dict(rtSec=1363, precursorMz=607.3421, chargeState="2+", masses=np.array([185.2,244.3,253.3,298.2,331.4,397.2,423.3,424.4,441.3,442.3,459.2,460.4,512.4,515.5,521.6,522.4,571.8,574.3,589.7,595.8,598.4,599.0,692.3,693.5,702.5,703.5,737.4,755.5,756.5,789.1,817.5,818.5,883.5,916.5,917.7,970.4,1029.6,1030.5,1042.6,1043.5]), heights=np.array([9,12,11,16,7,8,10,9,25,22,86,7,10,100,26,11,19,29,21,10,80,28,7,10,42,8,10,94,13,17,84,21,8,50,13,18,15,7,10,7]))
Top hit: ALLVDKDQSPK (confident, 99%)
Mods: none
Theoretical neutral mass: 1212.6714 Da
Precursor mass error: -1.4 ppm
Backbone bonds with an ion: 9 of 10
Stretches of unproven order: P10-K11
Ions assigned:
515.5 y9(2+)
755.5 b7
459.2 y4
817.5 y7
598.4 precursor-H2O(2+)
916.5 y8
702.5 y6
574.3 y5
441.3 y4-H2O
818.5 y7 iso1
571.8 y10(2+)
970.4 b9
298.2 b3
1029.6 y9
756.5 b7 iso1
917.7 y8 iso1
244.3 y2
737.4 b7-H2O
512.4 b5
185.2 b2
397.2 b4
703.5 y6 iso1
883.5 b8
331.4 y3
1030.5 y9 iso1

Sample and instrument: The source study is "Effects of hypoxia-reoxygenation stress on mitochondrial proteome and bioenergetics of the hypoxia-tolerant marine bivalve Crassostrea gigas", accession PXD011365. Sample from Magallana gigas. Recorded for this sample: material: gill mitochondria. Protein digestion was performed with trypsin. For these spectra the fragmentation method was CID. Expect fragment mass errors of up to 0.5 m/z.